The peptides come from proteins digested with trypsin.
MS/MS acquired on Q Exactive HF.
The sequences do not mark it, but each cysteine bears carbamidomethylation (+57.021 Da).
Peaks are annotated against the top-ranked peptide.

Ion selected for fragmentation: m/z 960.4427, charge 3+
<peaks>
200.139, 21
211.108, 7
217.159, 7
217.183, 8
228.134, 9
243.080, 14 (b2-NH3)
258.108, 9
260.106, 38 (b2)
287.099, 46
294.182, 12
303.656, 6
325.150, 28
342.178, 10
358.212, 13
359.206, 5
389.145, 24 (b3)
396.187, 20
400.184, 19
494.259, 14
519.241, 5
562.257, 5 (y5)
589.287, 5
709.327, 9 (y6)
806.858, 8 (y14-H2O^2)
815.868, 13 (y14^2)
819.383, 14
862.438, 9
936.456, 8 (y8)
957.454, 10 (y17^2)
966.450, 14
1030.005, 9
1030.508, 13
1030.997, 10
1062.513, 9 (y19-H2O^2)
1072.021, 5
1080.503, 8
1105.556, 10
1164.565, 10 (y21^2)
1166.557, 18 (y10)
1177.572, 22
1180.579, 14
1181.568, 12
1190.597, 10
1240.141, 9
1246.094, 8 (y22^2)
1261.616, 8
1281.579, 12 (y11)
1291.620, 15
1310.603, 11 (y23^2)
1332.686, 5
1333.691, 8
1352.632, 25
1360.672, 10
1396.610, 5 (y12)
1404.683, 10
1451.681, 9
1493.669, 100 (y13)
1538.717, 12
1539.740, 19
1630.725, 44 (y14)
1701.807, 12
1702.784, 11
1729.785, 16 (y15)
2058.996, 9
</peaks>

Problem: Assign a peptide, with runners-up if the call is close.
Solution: MQEYSVEVALVHPDDMVNLFGSNER
Estimated probability: 0.90

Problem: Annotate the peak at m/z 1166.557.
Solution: m/z 1166.557 represents y10, namely the last 10 residues (MVNLFGSNER), charge 1+.

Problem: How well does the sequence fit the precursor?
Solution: The error is -7.0 ppm relative to the theoretical m/z of 960.4495.